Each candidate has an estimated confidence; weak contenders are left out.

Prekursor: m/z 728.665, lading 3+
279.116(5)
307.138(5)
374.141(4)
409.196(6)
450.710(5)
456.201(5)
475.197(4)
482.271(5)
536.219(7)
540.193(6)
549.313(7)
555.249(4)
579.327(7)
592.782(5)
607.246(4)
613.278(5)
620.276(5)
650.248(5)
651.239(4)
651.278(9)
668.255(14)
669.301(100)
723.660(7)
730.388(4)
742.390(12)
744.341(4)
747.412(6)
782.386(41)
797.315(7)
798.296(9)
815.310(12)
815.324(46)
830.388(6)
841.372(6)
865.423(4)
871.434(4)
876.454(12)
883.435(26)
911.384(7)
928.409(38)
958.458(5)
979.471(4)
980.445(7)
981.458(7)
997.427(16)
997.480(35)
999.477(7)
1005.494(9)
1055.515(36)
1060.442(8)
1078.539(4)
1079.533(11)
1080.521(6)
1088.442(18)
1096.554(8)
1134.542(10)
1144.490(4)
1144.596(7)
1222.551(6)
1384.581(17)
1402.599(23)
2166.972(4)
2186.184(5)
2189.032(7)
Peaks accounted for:
307.138	y2
669.301	y6
782.386	y7
883.435	y8
997.480	y9
1096.554	y10
540.193	b4
668.255	b5
815.324	b6
928.409	b7
1088.442	b8
651.278	b10^2+
1402.599	b11
865.423	y8-H2O
979.471	y9-H2O
980.445	y9-NH3
1078.539	y10-H2O
1079.533	y10-NH3
620.276	y11-NH3^2+
650.248	b5-H2O
651.239	b5-NH3
797.315	b6-H2O
798.296	b6-NH3
911.384	b7-NH3
456.201	b7-NH3^2+
1384.581	b11-H2O
1060.442	a8
475.197	internal C[Carbamidomethyl]VNT
Candidate peptides:
* QHNC[Carbamidomethyl]QFLC[Carbamidomethyl]VNTIGGFTC[Carbamidomethyl]K | 65%
* QHNC[Carbamidomethyl]QFLC[Carbamidomethyl]VNTLGGFTC[Carbamidomethyl]K | 30%
I/L variants: identical fragment masses.

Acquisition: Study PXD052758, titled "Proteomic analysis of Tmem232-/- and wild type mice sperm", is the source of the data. Organism(s): Mus musculus. The digestion used trypsin. Acquisition instrument: timsTOF Pro. Multiply charged fragments may be listed at their singly charged m/z, since the data were charge-deconvoluted.